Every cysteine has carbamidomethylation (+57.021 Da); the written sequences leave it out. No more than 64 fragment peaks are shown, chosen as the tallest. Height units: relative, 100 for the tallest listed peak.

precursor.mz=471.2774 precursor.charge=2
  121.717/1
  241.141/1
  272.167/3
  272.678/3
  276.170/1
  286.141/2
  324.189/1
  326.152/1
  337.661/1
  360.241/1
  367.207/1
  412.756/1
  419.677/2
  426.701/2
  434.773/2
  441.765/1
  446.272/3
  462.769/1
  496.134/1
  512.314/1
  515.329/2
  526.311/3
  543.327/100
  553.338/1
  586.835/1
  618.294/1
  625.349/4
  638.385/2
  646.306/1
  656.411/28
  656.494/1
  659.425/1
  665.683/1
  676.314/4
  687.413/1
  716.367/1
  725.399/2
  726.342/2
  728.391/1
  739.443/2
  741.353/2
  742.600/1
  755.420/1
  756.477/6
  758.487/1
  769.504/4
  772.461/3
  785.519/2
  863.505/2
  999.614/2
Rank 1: GDILPGITR
Conf.: 99%
Calculated monoisotopic mass: 940.5342 Da | Share of listed intensity explained: 63% | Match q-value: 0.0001 | Residues whose order the peaks leave open: G1-I3, G6-I7, T8-R9
Marked peaks: 276.170: y2 | 446.272: y4 | 543.327: y5 | 272.167: y5++ | 656.411: y6 | 286.141: b3

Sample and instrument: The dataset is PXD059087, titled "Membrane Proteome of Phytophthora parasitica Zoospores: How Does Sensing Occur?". Sample from Phytophthora nicotianae. Experimental condition: material: zoospore flagella membrane fraction; time: zoospore stage; medium: V8 liquid medium, then 2% water agar for 7 days, zoospores released in water; extract: membrane-enriched (Mem-PER), SDS-PAGE gel band in-gel tryptic digest. Proteolysis: trypsin. MS used: timsTOF Pro.